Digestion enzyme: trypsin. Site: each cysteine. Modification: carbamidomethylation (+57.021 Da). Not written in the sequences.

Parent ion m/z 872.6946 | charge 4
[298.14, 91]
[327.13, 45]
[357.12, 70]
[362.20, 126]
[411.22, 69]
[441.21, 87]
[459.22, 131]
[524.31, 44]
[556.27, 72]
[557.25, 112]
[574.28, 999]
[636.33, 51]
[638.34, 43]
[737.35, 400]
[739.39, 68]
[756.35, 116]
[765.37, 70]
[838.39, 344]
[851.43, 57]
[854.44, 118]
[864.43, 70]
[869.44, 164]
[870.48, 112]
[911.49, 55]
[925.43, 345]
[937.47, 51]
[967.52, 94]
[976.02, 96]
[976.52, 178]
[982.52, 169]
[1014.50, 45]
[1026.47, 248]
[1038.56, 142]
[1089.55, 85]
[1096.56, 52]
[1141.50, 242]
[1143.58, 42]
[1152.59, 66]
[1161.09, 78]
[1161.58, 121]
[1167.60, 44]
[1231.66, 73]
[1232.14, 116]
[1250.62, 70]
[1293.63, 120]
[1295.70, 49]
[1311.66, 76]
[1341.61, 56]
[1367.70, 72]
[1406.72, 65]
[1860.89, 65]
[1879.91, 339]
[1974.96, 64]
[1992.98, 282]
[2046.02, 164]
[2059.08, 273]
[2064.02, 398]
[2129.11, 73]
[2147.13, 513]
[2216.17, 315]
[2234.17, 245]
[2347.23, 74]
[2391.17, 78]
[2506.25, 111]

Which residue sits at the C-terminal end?
Lysine, K.

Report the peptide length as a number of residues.
Peptide length = 34 residues.

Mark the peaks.
internal PEA 298.14
internal PDN 327.13
y3 362.20
internal PEAL 411.22
b5-H2O 441.21
b5 459.22
internal PEALI 524.31
b6 556.27
y5-NH3 557.25
y5 574.28
y6 737.35
b16-H2O^2 739.39
b8 756.35
y7 838.39
b9-H2O 851.43
b9 869.44
b19^2 911.49
y8 925.43
b20^2 976.02
b20^2 13C 976.52
b10 982.52
y9 1026.47
b11 1096.56
y10 1141.50
y22-NH3^2 1152.59
y22^2 1161.09
b12 1167.60
b25^2 1231.66
b14-H2O 1293.63
b14 1311.66
y12 1341.61
b28-NH3^2 1367.70
b15-H2O 1406.72
y17 1879.91
y18-H2O 1974.96
y18 1992.98
y19-H2O 2046.02
y19 2064.02
b22-H2O 2129.11
b22 2147.13
b23-H2O 2216.17
b23 2234.17
b24 2347.23
y24 2506.25

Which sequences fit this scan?
GKDGTPEALINAGSLALGREPVSLDTSTYPDNTK, probability 99%

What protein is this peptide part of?
D-serine dehydratase-like domain-containing protein (SMACR_05804, A0A8S8ZMR6), residues 354 to 387.

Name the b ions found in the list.
b5, b6, b8, b9, b10, b11, b12, b14, b19, b20, b22, b23, b24 and b25.